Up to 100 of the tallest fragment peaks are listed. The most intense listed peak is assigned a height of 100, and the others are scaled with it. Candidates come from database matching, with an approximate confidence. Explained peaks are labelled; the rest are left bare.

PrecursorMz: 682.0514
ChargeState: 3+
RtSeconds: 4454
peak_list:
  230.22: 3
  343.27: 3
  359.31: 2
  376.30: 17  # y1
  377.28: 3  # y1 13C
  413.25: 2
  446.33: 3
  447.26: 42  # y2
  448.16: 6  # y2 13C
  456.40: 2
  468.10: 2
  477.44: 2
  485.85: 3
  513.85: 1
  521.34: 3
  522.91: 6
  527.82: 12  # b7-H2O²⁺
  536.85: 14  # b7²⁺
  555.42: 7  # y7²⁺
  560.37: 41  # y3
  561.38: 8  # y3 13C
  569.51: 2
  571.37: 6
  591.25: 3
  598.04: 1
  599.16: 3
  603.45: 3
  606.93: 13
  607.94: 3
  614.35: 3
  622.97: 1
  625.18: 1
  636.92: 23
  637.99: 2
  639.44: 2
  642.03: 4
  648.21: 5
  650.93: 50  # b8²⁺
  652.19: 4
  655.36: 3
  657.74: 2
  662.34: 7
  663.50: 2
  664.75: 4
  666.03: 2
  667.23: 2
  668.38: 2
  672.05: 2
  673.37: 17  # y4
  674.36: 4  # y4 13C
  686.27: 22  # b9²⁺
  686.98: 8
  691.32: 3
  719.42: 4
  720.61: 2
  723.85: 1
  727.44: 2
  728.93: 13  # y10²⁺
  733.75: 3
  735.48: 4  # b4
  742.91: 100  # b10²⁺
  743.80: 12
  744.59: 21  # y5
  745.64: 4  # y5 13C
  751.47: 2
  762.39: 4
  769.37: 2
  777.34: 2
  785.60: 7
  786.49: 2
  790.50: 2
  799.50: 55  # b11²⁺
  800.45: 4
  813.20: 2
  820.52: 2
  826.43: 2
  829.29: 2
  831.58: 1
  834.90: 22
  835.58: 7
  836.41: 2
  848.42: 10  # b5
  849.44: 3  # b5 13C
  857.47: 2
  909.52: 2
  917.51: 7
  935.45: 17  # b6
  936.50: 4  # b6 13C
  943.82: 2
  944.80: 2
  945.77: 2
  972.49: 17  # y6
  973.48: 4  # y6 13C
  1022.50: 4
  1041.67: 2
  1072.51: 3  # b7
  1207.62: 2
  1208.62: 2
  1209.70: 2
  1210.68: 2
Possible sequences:
  [TMT6plex]-EQTFLSHC[Nethylmaleimide]ALLAK[TMT6plex] (prob. 99%)
Elemental formula: C87[13C]8H152N20[15N]2O25S | Calculated mass: 2043.1229 Da | Precursor mass error: +4.6 ppm | Intensity explained: 65% | Protein: All trans-polyprenyl-diphosphate synthase PDSS2 (Pdss2, Q33DR3) | Position in protein: 251-263 | Taxon: Mus musculus | Observed mass: 2043.132 Da | Residues the ladder does not order: E1-T3

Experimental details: Taxonomy: Mus musculus. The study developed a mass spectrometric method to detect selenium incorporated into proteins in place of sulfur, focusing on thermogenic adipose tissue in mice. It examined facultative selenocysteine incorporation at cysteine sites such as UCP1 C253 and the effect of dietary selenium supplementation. Digestion was done with trypsin. Fragment spectra were generated by CID and measured on LTQ Orbitrap Velos. Expect fragment mass errors of up to 0.5 m/z.